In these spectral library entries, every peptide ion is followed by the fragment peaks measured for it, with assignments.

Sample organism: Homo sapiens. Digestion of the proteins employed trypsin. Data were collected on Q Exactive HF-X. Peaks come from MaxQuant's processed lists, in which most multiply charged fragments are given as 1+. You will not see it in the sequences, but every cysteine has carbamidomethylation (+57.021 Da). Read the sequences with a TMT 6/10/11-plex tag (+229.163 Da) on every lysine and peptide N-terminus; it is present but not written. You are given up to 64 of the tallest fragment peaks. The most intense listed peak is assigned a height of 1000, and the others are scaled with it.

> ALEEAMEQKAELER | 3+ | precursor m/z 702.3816
102.055,28 "Imm-E"
104.053,20 "Imm-M"
110.071,43
112.087,14 "Imm-R-NH3"
136.076,15
158.092,16 "y1-NH3"
173.150,14
175.119,160 "y1"
175.156,13
176.160,17
186.153,12
188.160,18
230.170,252 "tag ion"
243.134,20
273.212,38 "a1"
301.207,81 "b1"
304.162,13 "y2"
343.254,17
376.276,52
414.291,40 "b2"
417.246,52 "y3"
473.329,54
543.335,58 "b3"
555.407,14
602.444,13
617.325,20 "y5"
644.381,12 "a4"
672.377,83 "b4"
743.414,86 "b5"
874.454,29 "b6"
974.629,23
1003.497,31 "b7"
1102.642,54 "y7"
1131.560,12 "b8"
1231.684,23 "y8"
1277.633,14
1300.702,17
1362.724,26 "y9"
1433.761,55 "y10"
1460.820,16 "a9"
1488.813,50 "b9"
1533.980,21
1559.849,36 "b10"
1562.803,40 "y11"
1633.047,13
1648.809,13
1660.899,31 "a11"
1688.894,96 "b11"
1692.846,34
1774.875,15
1789.877,26
1791.878,31
1796.889,20
1801.976,21 "b12"
1804.931,54 "y13"
1875.969,57
1930.996,115
1949.009,606
1949.234,38
1952.249,20
2088.112,41
2105.362,246
2106.135,1000
2141.143,12
Confidence: 0.99